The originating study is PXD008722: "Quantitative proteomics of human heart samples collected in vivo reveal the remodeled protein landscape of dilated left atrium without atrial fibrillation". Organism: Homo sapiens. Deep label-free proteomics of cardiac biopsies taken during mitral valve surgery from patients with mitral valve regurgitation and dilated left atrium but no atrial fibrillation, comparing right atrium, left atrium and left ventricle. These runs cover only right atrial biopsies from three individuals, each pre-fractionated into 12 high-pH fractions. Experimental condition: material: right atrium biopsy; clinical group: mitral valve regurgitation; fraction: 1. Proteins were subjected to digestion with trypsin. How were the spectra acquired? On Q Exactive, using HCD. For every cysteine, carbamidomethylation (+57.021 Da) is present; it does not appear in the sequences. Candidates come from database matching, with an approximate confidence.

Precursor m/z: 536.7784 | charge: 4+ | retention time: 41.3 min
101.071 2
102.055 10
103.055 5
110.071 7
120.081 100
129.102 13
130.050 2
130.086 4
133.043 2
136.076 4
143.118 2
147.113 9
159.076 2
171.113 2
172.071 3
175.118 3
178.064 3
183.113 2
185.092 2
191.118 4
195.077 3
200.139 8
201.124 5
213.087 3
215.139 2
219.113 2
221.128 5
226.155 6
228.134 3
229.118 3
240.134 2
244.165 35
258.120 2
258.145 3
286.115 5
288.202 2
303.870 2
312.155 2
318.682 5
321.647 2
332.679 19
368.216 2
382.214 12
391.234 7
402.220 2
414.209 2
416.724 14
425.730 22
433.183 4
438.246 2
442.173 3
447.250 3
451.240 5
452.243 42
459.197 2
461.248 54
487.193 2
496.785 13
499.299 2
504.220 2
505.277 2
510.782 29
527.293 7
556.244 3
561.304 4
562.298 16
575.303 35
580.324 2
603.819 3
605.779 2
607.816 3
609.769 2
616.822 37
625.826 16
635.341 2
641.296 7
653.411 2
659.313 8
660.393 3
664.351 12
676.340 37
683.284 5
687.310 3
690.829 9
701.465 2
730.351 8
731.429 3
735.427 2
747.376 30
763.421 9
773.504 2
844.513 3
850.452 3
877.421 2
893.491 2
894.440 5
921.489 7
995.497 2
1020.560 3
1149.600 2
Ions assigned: 101.071 imm Q, 102.055 imm E, 110.071 imm H, 120.081 imm F, 129.102 y1-H2O, 130.086 y1-NH3, 143.118 int. AV-CO, 147.113 y1, 159.076 int. SA, 171.113 int. AV, 172.071 int. NG, 191.118 int. FA-CO, 201.124 int. VE-CO, 219.113 int. FA, 226.155 y2-H2O, 229.118 int. VE, 240.134 int. VSA-H2O, 244.165 y2, 258.145 int. VSA, 286.115 int. NGN, 332.679 b5++, 382.214 b6++, 391.234 y3, 414.209 b3, 416.724 b7-H2O++, 425.730 b7++, 433.183 int. NGNF, 452.243 b8-H2O++, 461.248 b8++, 499.299 a4, 505.277 y4, 510.782 b9++, 527.293 b4, 562.298 y5, 575.303 b10++, 616.822 b11-H2O++, 625.826 b11++, 659.313 y6-NH3, 664.351 b5, 676.340 y6, 730.351 y7-NH3, 735.427 a6, 747.376 y7, 763.421 b6, 850.452 b7, 893.491 a8, 894.440 y8, 921.489 b8, 995.497 y9, 1020.560 b9, 1149.600 b10
Best match: REQLHVSAVETFANGNFPK, 99%
Modifications: none
Molecular formula: C95H146N28O29
Precursor error: +1.6 ppm
Intensity explained: 81%
Source protein: Tetratricopeptide repeat protein 38 (TTC38, Q5R3I4)
Location: 108-126
Organism: Homo sapiens
Neutral mass: 2143.084 Da
Order not shown by the fragments: R1-Q3